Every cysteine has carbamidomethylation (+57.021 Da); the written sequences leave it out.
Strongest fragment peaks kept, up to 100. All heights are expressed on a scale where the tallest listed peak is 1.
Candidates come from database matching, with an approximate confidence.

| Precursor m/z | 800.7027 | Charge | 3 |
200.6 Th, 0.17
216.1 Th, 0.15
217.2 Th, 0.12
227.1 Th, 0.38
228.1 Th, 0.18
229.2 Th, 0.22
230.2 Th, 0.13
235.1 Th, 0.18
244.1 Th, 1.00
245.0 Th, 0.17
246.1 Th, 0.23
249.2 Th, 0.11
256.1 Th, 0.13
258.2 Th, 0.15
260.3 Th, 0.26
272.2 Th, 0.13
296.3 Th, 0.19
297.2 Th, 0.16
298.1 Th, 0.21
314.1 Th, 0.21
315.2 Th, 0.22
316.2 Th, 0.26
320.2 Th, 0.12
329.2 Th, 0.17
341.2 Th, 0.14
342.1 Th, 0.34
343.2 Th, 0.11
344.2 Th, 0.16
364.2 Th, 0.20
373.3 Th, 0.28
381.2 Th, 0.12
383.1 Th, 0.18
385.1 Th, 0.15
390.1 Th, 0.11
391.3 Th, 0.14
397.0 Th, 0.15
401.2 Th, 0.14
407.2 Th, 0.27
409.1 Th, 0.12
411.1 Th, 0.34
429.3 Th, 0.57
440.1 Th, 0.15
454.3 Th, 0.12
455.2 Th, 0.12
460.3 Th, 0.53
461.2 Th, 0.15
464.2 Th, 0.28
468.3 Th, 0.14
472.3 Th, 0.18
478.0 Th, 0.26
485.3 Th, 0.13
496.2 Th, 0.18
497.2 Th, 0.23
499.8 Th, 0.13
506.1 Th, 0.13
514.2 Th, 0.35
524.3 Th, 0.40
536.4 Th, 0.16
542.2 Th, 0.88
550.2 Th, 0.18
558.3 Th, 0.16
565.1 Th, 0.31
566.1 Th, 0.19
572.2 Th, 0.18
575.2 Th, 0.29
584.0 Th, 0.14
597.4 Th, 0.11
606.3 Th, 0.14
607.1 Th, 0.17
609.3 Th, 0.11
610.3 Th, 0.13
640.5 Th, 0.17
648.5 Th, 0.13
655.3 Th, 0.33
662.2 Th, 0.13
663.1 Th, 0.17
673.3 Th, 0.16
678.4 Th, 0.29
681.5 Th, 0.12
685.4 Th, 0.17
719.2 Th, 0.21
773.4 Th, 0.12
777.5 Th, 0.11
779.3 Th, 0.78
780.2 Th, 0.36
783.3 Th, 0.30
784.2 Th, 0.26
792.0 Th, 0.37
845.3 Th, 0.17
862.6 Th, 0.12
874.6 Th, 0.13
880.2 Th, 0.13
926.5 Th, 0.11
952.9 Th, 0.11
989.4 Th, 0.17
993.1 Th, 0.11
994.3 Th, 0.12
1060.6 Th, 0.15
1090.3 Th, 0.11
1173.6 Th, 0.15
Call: DQYAEGQVEGTDDNVTLTSMVK (near certain)
PTMs: none
Theoretical neutral mass: 2399.0798 Da
Precursor mass error: +2.7 ppm
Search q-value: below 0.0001
Marked peaks:
ion	m/z
a2	216.1
b2	244.1
y2	246.1
b3	407.2
y4	464.2
y5	565.1
b5	607.1
y12²⁺	662.2
y6	678.4
y7	779.3
y7 13C	780.2

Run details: The sample analysed here came from Bacillus subtilis subsp. subtilis NCIB 3610 = ATCC 6051 = DSM 10. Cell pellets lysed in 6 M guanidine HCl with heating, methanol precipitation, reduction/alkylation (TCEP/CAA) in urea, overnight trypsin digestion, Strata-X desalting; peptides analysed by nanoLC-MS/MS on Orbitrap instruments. The sample: strain: NCIB 3610; material: pellicle biofilm cells; time: 28 h. Protein cleavage by trypsin. The data were collected using HCD fragmentation. Fragment tolerance: 0.5 m/z.